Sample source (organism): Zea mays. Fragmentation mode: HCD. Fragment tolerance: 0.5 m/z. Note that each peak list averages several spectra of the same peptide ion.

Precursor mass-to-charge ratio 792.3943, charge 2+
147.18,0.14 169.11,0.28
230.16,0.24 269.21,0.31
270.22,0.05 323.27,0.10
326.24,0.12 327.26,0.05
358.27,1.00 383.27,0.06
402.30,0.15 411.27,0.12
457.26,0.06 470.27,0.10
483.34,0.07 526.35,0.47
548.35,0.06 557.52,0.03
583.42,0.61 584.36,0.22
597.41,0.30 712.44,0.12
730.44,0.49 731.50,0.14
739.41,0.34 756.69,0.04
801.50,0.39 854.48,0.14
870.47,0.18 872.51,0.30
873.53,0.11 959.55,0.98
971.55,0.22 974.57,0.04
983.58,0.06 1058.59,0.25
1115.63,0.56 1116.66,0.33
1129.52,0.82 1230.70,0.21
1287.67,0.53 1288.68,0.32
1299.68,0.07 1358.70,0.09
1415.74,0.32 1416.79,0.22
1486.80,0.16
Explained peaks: 147.18: y(1) +K, 358.27: y(3) +PN, 526.35: y(5) +PA, 583.42: y(6) +G, 730.44: y(7) +F, 801.50: y(8) +A, 872.51: y(9) +A, 959.55: y(10) +S, 1058.59: y(11) +V, 1115.63: y(12) +G, 1230.70: y(13) +D, 1287.67: y(14) +G, 1358.70: y(15) +A, 1415.74: y(16) +G, 1486.80: y(17) +A, 169.11: b(2) +PA, 854.48: b(11), 411.27: y(4)-H2O, 983.58: b(12)-H2O, 269.21: a(4), 326.24: a(5), 712.44: b(9) or y(7)-H2O, 584.36: y(6) isotope, 731.50: y(7) isotope, 873.53: y(9) isotope, 1116.66: y(12) isotope, 1288.68: y(14) isotope, 1416.79: y(16) isotope
Sequence: PAGAGDGVSAAFGPAPNK, probability 0.99
Modified residues: none; Explained intensity: 75%; Residues whose order the peaks leave open: P14-A15, P16-N17